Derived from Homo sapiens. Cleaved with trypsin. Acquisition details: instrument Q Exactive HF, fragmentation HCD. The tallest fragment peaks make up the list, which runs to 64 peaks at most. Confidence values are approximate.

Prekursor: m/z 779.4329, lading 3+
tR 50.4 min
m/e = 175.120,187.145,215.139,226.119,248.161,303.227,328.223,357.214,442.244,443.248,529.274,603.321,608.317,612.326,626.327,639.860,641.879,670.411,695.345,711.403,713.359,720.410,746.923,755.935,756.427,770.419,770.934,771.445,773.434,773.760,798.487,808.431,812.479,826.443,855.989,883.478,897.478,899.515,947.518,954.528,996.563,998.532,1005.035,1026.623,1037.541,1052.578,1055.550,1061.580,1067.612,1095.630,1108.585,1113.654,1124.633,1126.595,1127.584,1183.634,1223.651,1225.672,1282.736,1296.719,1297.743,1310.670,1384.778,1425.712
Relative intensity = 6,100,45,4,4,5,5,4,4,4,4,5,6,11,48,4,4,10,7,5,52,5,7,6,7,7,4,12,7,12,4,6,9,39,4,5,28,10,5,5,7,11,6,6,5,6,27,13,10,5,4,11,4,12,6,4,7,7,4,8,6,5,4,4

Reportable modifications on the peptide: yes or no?
None.

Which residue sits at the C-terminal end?
Lysine, i.e. K.

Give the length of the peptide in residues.
Residues: 23.

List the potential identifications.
{"TILDKVKLDSPAGTALSPSGHTK": 0.99}

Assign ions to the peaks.
187.145 → a2
215.139 → b2
226.119 → int. PAG
248.161 → y2
328.223 → b3
357.214 → int. LDK
442.244 → y4
443.248 → b4
529.274 → y5
603.321 → y13-H2O 2+
608.317 → y6-H2O
612.326 → y13 2+
626.327 → y6
670.411 → b6
695.345 → y7-H2O
711.403 → b14-H2O 2+
713.359 → y7
720.410 → b14 2+
746.923 → b15-H2O 2+
755.935 → b15 2+
773.434 → prec-H2O 3+
773.760 → prec-NH3 3+
808.431 → y8-H2O
812.479 → b16 2+
826.443 → y8
855.989 → b17 2+
883.478 → y18 2+
897.478 → y9
947.518 → y19 2+
998.532 → y10
1005.035 → y20 2+
1026.623 → b9
1037.541 → y11-H2O
1052.578 → y21-H2O 2+
1055.550 → y11
1061.580 → y21 2+
1095.630 → b10-H2O
1108.585 → y12-H2O
1113.654 → b10
1126.595 → y12
1223.651 → y13
1310.670 → y14
1425.712 → y15

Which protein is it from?
Pyrroline-5-carboxylate reductase 1, mitochondrial (PYCR1, P32322), residues 285 to 307.

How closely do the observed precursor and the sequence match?
The mass error is +0.9 ppm, as the calculated m/z is 779.4322.